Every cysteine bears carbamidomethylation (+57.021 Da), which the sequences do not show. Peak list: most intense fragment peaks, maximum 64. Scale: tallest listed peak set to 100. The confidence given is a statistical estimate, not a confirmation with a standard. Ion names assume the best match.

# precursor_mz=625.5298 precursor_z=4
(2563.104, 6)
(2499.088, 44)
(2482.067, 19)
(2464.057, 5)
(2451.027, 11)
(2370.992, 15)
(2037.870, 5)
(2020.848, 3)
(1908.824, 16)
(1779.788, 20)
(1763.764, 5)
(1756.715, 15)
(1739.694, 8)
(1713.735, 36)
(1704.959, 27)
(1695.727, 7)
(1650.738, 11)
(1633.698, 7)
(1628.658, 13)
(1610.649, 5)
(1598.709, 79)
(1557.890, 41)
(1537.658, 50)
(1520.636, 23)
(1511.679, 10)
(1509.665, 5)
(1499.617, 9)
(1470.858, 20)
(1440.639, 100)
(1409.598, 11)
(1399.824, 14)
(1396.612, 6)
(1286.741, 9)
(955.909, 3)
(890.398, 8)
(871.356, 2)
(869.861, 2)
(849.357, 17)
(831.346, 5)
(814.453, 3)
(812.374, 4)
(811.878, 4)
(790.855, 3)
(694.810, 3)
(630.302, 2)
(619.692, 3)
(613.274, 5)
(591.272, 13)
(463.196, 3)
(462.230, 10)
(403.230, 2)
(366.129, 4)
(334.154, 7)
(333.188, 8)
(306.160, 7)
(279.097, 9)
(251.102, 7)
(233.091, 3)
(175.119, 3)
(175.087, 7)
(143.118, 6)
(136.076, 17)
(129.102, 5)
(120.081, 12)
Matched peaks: y1 = 175.119 | y3 = 333.188 | y4 = 462.230 | y5 = 591.272 | y7 = 849.357 | y12 = 1499.617 | y13 = 1628.658 | y14 = 1756.715 | y19 = 2370.992 | b5 = 630.302 | b11 = 1409.598 | b12 = 1537.658 | b13 = 1650.738 | b14 = 1779.788 | b14²⁺ = 890.398 | b15 = 1908.824 | b16 = 2037.870 | y7-H2O = 831.346 | y13-H2O = 1610.649 | y14-NH3 = 1739.694 | y14-H2O²⁺ = 869.861 | b5-NH3 = 613.274 | b12-NH3 = 1520.636 | b16-NH3 = 2020.848 | a12 = 1509.665 | precursor = 2499.088
Best match: KMQQNIQELEEQLEEEESAR with a calcium ion in place of two protons (+37.947 Da) (unlocalised)
Reliability: high
Protein: Myosin-9 (MYH9, P35579)
Taxon: Homo sapiens
Neutral mass: 2498.090 Da

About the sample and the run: The sample was taken from Homo sapiens. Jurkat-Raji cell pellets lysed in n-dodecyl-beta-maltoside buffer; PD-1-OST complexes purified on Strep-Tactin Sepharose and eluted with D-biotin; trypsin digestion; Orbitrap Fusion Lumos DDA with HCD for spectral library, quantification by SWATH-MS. Sample details: strain: Jurkat T cells with Raji B cells; material: cell lysate; extract: Strep-Tactin affinity purification of PD-1 complexes. Protease for the digest: trypsin. Instrument = Orbitrap Fusion Lumos. Processing: isotope clusters collapsed and converted to charge 1; other peaks left as measured.